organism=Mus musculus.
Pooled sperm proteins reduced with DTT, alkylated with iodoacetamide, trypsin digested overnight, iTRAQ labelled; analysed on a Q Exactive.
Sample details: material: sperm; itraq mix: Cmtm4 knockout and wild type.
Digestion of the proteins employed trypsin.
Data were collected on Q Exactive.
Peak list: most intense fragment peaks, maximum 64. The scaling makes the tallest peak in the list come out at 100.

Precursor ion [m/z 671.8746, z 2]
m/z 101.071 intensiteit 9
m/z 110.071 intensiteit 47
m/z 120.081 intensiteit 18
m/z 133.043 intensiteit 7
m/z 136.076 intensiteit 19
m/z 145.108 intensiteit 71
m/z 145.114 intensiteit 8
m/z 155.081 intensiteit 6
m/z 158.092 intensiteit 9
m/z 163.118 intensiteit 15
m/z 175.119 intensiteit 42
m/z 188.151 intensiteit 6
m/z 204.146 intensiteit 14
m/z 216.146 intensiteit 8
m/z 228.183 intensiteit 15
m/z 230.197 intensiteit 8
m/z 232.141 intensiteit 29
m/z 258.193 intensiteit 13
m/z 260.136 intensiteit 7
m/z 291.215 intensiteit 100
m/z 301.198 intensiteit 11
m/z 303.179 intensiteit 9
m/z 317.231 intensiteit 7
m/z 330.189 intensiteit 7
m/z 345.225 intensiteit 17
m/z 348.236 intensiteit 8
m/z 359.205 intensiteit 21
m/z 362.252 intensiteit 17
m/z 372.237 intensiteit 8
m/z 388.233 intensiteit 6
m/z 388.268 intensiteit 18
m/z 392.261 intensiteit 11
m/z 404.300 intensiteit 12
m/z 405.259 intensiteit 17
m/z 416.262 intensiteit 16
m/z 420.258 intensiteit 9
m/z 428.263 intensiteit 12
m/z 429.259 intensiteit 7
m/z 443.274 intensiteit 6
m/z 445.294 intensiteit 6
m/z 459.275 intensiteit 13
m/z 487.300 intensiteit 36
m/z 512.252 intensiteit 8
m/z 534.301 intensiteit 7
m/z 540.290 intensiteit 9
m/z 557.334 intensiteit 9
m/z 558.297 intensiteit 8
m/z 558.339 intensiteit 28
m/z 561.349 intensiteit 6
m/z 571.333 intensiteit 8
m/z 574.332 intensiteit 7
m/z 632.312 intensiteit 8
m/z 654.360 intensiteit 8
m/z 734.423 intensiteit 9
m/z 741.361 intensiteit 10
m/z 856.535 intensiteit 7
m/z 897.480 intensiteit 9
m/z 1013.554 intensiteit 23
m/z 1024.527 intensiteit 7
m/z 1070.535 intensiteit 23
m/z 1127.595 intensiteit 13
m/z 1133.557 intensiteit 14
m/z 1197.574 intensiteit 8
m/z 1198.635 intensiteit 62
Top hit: (itraq4)-SITYSLENK(itraq4)
Confidence in the match: near certain
Elemental formula: C54[13C]6H99N13[15N]2O19 | Share of listed intensity explained: 31% | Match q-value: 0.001 | Taxon: Mus musculus | Precursor neutral mass: 1341.735 Da | Residues whose order the peaks leave open: S5-L6
Fragment ions: 291.215 -> y1 | 405.259 -> y2 | 534.301 -> y3 | 734.423 -> y5 | 897.480 -> y6 | 232.141 -> b1 | 345.225 -> b2 | 388.233 -> y2-NH3 | 428.263 -> b3-H2O | 204.146 -> a1 | 317.231 -> a2 | 136.076 -> imm(Y) | 145.108 -> whole tag